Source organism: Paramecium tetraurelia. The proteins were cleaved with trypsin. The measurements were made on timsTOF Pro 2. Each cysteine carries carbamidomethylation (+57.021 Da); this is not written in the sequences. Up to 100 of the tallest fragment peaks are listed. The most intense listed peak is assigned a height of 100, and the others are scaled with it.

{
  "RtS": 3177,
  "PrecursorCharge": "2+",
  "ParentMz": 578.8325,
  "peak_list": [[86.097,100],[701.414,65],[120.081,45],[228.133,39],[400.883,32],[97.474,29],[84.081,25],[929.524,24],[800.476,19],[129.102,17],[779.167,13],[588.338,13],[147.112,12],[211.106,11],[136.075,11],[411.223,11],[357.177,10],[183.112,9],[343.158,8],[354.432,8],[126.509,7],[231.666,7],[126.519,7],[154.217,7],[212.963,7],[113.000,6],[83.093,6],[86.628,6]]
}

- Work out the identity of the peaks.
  [(147.11, "y1"), (588.34, "y5"), (701.41, "y6"), (800.48, "y7"), (929.52, "y8"), (228.13, "b2"), (357.18, "b3"), (129.10, "y1-H2O"), (211.11, "b2-NH3"), (343.16, "internal NEV"), (84.08, "immonium K-NH3"), (86.10, "immonium L/I")]

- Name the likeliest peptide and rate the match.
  {"LNEVLQELAK": "99%"}